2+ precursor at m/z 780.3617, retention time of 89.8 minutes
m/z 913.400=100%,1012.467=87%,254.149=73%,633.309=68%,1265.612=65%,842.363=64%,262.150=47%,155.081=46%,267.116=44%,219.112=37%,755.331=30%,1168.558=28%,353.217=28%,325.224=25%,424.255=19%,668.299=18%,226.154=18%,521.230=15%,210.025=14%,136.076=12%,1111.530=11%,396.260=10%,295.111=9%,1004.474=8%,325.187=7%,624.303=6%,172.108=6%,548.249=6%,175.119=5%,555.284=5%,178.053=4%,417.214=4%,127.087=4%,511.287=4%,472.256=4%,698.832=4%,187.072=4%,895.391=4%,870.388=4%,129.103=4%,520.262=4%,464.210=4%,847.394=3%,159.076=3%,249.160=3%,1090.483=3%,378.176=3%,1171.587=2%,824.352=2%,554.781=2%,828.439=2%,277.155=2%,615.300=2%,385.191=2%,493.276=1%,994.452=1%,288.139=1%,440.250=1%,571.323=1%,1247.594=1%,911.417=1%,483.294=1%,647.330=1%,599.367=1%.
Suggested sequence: YMPGVVASSFGSDSR
Confidence: very high
PTMs: none | Calculated monoisotopic mass: 1558.7086 Da | Error: +0.2 ppm | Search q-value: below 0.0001 | Source protein: Metal-pseudopaline receptor CntO (fiuA, Q9I648) | Position in protein: 178-192 | Observed mass: 1558.709 Da | Residues the ladder does not order: S12-D13
Marked peaks: 175.119 (y1) | 262.150 (y2) | 464.210 (y4) | 521.230 (y5) | 668.299 (y6) | 755.331 (y7) | 842.363 (y8) | 913.400 (y9) | 1012.467 (y10) | 1111.530 (y11) | 1168.558 (y12) | 1265.612 (y13) | 633.309 (y13++) | 698.832 (y14++) | 295.111 (b2) | 548.249 (b5) | 824.352 (y8-H2O) | 895.391 (y9-H2O) | 994.452 (y10-H2O) | 1247.594 (y13-H2O) | 624.303 (y13-H2O++) | 267.116 (a2) | 520.262 (a5) | 127.087 (int. PG-CO) | 155.081 (int. PG) | 159.076 (int. AS) | 254.149 (int. PGV) | 353.217 (int. PGVV) | 385.191 (int. MPGV) | 424.255 (int. PGVVA) | 511.287 (int. PGVVAS) | 136.076 (immonium Y)

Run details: Material from Pseudomonas aeruginosa PAO1 was analysed. The sample: strain: PAO1; material: cell lysate; medium: iron-starvation medium. Cleavage enzyme: trypsin. Spectra were acquired on Q Exactive.